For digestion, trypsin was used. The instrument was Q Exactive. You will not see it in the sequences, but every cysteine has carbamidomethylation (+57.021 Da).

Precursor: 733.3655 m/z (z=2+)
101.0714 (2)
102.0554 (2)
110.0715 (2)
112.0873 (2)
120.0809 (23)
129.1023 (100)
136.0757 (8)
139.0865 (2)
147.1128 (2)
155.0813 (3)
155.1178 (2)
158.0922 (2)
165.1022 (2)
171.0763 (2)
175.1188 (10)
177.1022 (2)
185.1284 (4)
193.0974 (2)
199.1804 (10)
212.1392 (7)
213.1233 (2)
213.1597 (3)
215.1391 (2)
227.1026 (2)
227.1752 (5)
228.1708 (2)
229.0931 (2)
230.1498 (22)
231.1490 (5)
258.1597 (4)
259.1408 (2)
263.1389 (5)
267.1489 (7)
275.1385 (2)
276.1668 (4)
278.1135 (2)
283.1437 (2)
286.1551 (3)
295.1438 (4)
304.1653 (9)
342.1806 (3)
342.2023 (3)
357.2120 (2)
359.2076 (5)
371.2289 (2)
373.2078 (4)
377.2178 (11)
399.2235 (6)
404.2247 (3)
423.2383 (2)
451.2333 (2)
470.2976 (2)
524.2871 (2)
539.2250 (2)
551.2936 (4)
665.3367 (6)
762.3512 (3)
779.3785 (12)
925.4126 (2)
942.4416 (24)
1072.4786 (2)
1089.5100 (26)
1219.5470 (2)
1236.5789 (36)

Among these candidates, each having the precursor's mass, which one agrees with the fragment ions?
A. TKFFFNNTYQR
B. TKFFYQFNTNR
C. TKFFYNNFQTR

C, peptide TKFFYNNFQTR. Matching the b and y ions to the spectrum gives 7 for A, 8 for B and 12 for C.

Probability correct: 0.99
Assigned peaks: [(101.0714, "immonium Q"), (112.0873, "immonium R-NH3"), (120.0809, "immonium F"), (136.0757, "immonium Y"), (158.0922, "y1-NH3"), (175.1188, "y1"), (212.1392, "b2-H2O"), (213.1233, "b2-NH3"), (229.0931, "internal-NN"), (230.1498, "b2"), (259.1408, "y2-NH3"), (267.1489, "internal-FF-CO"), (276.1668, "y2"), (278.1135, "internal-YN"), (295.1438, "internal-FF"), (359.2076, "b3-H2O"), (377.2178, "b3"), (404.2247, "y3"), (423.2383, "internal-KFF"), (524.2871, "b4"), (539.2250, "internal-FYNN"), (551.2936, "y4"), (665.3367, "y5"), (762.3512, "y6-NH3"), (779.3785, "y6"), (925.4126, "y7-NH3"), (942.4416, "y7"), (1072.4786, "y8-NH3"), (1089.5100, "y8"), (1219.5470, "y9-NH3"), (1236.5789, "y9")]